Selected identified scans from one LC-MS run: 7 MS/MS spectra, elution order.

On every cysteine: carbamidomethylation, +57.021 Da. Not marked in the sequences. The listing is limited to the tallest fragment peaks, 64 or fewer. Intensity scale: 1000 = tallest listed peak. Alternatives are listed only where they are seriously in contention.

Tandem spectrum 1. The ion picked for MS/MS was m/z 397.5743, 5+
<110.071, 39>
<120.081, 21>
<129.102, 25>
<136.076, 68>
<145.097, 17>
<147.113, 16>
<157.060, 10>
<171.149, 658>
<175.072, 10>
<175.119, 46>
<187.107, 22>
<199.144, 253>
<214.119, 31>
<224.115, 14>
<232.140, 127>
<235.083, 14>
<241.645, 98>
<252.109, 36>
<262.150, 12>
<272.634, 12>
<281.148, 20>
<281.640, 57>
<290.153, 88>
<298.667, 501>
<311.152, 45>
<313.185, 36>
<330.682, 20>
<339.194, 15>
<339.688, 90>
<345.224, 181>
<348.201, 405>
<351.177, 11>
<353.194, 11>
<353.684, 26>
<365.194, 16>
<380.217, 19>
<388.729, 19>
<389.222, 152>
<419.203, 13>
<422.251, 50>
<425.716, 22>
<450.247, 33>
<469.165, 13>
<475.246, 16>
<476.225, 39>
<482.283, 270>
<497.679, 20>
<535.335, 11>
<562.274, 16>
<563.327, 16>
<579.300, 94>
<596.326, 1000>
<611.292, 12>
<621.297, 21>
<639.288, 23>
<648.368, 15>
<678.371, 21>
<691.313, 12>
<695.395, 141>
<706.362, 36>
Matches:
1. SHSHEDEDGIVSSEYHR	0.90
Peak annotations: y1 at 175.119, y3 at 475.246, y5 at 691.313, b8^2+ at 469.165, b9^2+ at 497.679, immonium H at 110.071, immonium Y at 136.076
Apparently also in the isolation window: RFDGYVSDSATNKK (4+), giving y1 at 147.113, b3 at 419.203, b4 at 476.225, b5 at 639.288, y6 at 648.368

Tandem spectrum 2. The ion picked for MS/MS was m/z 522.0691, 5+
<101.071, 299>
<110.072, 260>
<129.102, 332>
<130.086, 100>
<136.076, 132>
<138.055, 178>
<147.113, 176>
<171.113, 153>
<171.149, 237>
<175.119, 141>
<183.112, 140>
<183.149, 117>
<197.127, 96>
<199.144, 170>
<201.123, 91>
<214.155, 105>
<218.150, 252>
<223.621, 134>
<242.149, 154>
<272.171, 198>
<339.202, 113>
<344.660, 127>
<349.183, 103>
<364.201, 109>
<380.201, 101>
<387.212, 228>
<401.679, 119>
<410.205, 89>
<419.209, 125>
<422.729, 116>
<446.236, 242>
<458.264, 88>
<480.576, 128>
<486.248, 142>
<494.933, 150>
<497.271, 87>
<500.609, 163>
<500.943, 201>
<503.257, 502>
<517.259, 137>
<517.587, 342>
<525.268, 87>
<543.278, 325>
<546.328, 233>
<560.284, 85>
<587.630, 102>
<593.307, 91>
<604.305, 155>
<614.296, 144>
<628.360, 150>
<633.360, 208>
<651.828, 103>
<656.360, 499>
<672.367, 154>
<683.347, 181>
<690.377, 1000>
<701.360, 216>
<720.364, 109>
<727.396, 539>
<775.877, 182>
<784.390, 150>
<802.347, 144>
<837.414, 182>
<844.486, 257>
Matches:
1. QGHREPVQGEIAHQPLQPTGPSSR	0.90
Peak annotations: y1 at 175.119, y3 at 349.183, y4 at 446.236, y4^2+ at 223.621, y5 at 503.257, y6 at 604.305, y7 at 701.360, b12^2+ at 651.828, b13^2+ at 720.364, b13^3+ at 480.576, b14^2+ at 784.390, b16^3+ at 593.307, y7-H2O at 683.347, b6-NH3^2+ at 344.660, b9-H2O^2+ at 486.248, b14-NH3^2+ at 775.877, a1 at 101.071, int QPL at 339.202, immonium H at 110.072

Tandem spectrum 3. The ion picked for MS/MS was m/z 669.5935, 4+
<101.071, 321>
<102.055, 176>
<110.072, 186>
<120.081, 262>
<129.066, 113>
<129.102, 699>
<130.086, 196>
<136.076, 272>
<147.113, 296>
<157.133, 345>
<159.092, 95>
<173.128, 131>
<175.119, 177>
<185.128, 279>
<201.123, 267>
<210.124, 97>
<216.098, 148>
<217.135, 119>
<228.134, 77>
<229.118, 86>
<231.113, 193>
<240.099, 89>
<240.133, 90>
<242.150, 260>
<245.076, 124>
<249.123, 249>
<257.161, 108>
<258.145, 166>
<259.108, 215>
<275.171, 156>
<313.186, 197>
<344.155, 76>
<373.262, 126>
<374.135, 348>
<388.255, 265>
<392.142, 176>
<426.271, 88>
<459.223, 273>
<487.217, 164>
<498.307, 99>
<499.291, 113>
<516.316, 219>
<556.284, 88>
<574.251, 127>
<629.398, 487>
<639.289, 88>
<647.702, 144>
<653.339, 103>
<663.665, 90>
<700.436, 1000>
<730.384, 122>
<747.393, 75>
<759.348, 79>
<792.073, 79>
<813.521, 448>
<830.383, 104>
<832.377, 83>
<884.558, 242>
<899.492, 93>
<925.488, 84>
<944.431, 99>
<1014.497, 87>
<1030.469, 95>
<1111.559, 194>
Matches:
1. EFDISQQNSKIEDEQALALQLQK	0.90
Peak annotations: y1 at 147.113, y2 at 275.171, y3 at 388.255, y4 at 516.316, y5 at 629.398, y6 at 700.436, y7 at 813.521, y8 at 884.558, b3 at 392.142, b14^2+ at 832.377, y1-H2O at 129.102, y1-NH3 at 130.086, y2-H2O at 257.161, y2-NH3 at 258.145, y4-H2O at 498.307, y4-NH3 at 499.291, b2-H2O at 259.108, b3-H2O at 374.135, b4-H2O at 487.217, b5-H2O at 574.251, b13-NH3^2+ at 759.348, a1 at 102.055, a2 at 249.123, int AL-CO at 157.133, int IS-CO at 173.128, int AL at 185.128, int IS at 201.123, int SQ at 216.098, int DI at 229.118, int LQ at 242.150, int ED at 245.076, int QAL at 313.186, int SQQ at 344.155, int LALQ at 426.271, immonium Q at 101.071, immonium F at 120.081

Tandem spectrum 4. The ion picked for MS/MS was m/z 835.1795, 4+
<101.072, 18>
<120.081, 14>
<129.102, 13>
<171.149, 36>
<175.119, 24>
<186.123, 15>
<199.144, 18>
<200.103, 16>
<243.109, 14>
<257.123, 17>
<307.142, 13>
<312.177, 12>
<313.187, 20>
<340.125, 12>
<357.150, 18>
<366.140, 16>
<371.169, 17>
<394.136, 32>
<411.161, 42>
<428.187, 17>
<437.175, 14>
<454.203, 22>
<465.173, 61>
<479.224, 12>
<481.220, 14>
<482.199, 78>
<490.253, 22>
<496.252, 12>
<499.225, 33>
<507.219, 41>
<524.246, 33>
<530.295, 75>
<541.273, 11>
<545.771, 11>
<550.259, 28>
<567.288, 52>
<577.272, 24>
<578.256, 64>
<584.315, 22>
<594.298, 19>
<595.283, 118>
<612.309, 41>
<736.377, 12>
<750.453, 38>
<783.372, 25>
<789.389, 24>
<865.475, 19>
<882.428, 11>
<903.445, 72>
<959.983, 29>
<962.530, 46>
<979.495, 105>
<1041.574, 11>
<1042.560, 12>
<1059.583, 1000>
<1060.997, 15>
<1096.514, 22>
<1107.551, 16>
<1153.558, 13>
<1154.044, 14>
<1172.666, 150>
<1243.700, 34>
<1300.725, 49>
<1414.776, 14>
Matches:
1. FVDRQKEVNENFAIDLIAQQPVNEVEHR	0.90
Peak annotations: y1 at 175.119, y2 at 312.177, y6 at 783.372, y8 at 979.495, y8^2+ at 490.253, y9 at 1107.551, b13^2+ at 789.389, b15^2+ at 903.445, b16^2+ at 959.983, y9-NH3^2+ at 545.771, immonium Q at 101.072, immonium F at 120.081

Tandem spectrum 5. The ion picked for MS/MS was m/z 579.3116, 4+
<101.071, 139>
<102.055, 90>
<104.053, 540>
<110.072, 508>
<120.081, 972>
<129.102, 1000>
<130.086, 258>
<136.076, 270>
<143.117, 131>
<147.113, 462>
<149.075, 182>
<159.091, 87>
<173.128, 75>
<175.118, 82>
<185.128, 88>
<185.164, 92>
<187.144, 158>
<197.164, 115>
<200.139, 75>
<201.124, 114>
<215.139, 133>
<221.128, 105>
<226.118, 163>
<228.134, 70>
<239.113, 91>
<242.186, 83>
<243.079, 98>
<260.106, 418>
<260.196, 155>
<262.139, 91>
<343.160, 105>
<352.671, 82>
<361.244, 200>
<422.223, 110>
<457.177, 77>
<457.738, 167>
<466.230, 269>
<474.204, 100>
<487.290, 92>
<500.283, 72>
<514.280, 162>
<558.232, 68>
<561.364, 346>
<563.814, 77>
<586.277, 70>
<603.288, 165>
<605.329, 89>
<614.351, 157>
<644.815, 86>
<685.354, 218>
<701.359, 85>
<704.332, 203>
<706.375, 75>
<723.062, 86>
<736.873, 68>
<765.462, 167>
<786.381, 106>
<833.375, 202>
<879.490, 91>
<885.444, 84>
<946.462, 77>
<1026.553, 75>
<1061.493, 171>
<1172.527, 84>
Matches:
1. MQVDPQKYKGIFNGFSITLK	0.90
Peak annotations: y1 at 147.113, y2 at 260.196, y3 at 361.244, y5 at 561.364, y7 at 765.462, y8 at 879.490, y9 at 1026.553, y16^3+ at 614.351, b2 at 260.106, b4 at 474.204, y1-H2O at 129.102, y1-NH3 at 130.086, b2-NH3 at 243.079, b4-NH3 at 457.177, int QVD at 343.160, immonium Q at 101.071, immonium M at 104.053, immonium F at 120.081, immonium Y at 136.076
Apparently also in the isolation window: KLTFDTHALVQDLETHGFDK (4+), giving b2 at 242.186, y2 at 262.139, y4 at 466.230, y5 at 603.288, b5 at 605.329, y6 at 704.332, b6 at 706.375, y7 at 833.375, y8 at 946.462, y9 at 1061.493

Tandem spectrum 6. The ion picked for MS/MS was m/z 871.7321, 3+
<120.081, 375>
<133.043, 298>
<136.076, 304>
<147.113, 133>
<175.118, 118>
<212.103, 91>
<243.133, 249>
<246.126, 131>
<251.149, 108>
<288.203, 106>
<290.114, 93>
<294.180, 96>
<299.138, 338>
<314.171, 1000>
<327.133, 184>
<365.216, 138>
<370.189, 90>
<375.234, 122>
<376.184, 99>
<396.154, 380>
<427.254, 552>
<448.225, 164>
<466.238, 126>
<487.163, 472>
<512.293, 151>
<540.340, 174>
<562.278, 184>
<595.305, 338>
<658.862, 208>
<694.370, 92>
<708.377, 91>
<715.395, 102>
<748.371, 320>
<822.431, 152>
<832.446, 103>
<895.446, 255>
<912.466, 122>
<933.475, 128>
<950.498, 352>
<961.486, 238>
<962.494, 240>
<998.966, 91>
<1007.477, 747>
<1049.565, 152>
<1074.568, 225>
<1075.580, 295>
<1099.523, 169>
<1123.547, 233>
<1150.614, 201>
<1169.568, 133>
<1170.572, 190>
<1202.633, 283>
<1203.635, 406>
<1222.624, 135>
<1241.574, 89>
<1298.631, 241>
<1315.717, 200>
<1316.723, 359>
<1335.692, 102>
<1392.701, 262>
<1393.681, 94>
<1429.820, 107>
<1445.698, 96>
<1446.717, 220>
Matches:
1. YYCLPGGWGNFGAASEEELHLSR	0.90
Peak annotations: y1 at 175.118, y3 at 375.234, y4 at 512.293, y10 at 1170.572, y12 at 1298.631, y13 at 1445.698, y19^2+ at 1007.477, b2 at 327.133, b3 at 487.163, y19-NH3^2+ at 998.966, a2 at 299.138, int PGG at 212.103, immonium F at 120.081, immonium C(cam) at 133.043, immonium Y at 136.076
Apparently also in the isolation window: LHGGTPANFLDVGGGATVQQVTEAFK (3+), giving y1 at 147.113, b2 at 251.149, y2 at 294.180, y3 at 365.216, b5 at 466.238, y5 at 595.305, y6 at 694.370, b8 at 748.371, y7 at 822.431, y9 at 1049.565, b11 at 1123.547, y10 at 1150.614, b12 at 1222.624, y13 at 1335.692, y14 at 1392.701, b15 at 1393.681

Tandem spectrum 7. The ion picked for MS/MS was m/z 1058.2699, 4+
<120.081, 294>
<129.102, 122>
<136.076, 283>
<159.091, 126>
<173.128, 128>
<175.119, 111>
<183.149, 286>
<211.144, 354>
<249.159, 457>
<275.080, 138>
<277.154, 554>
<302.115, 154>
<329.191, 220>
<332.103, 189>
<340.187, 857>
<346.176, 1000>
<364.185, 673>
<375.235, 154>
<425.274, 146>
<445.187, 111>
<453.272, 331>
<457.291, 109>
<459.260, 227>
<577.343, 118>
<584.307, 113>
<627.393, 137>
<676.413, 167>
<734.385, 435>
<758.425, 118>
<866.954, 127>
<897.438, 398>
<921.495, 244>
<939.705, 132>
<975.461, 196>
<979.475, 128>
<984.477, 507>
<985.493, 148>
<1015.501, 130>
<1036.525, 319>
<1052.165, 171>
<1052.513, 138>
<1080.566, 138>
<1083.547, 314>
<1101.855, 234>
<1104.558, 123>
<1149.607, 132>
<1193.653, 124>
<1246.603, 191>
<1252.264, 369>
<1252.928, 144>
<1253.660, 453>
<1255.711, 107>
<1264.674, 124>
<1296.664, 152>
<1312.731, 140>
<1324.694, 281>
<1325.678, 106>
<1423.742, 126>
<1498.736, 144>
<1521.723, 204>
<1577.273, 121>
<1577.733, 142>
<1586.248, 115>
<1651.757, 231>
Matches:
1. IYSIPLEIMQGTGDELFDHIVSCISDFLDYMGIKGPR	0.90
Peak annotations: y1 at 175.119, y3 at 329.191, y4 at 457.291, y6 at 627.393, y7 at 758.425, y8 at 921.495, y9 at 1036.525, y9^3+ at 346.176, y10 at 1149.607, y11 at 1296.664, y13 at 1498.736, y17^2+ at 979.475, y19^2+ at 1104.558, y27^2+ at 1521.723, b2 at 277.154, b3 at 364.185, b4-H2O at 459.260, a2 at 249.159, int PLE at 340.187, int IPLE at 453.272, int PLEIM at 584.307, immonium F at 120.081, immonium Y at 136.076

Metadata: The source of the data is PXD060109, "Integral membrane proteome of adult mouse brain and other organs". Species: Mus musculus. Recorded for this sample: genotype: wild type; material: heart; extract: integral membrane fraction (carbonate-extracted); time: adult. Proteolytic enzyme: trypsin.